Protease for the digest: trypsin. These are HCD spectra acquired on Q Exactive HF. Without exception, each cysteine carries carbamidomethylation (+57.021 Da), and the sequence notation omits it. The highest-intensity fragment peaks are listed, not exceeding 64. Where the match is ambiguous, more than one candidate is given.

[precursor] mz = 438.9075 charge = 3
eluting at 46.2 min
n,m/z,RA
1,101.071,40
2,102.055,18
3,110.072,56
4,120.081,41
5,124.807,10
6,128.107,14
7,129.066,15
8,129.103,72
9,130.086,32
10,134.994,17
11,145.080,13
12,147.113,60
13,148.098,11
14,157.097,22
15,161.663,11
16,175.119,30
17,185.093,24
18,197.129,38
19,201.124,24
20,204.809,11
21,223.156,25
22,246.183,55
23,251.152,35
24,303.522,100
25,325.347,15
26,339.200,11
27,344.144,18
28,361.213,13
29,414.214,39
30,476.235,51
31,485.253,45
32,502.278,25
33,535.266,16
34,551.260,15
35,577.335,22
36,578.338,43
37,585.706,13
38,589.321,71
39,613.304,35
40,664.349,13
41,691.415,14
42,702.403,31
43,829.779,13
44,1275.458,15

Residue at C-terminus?
K (lysine).

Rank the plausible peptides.
HIYAQLIDDVK
Certainty: 99%

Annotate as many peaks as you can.
147.113: y1 | 246.183: y2 | 361.213: y3 | 476.235: y4 | 589.321: y5 | 702.403: y6 | 251.152: b2 | 414.214: b3 | 485.253: b4 | 613.304: b5 | 535.266: b9 2+ | 129.103: y1-H2O | 130.086: y1-NH3 | 223.156: a2 | 344.144: internal-IDD | 101.071: Imm-Q | 110.072: Imm-H

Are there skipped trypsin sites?
Zero.

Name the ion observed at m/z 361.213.
For m/z 361.213, the assignment is y3: the last 3 residues (DVK), charge 1+.

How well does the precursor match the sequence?
Taking 438.9066 as the calculated m/z, the error equals +2.1 ppm.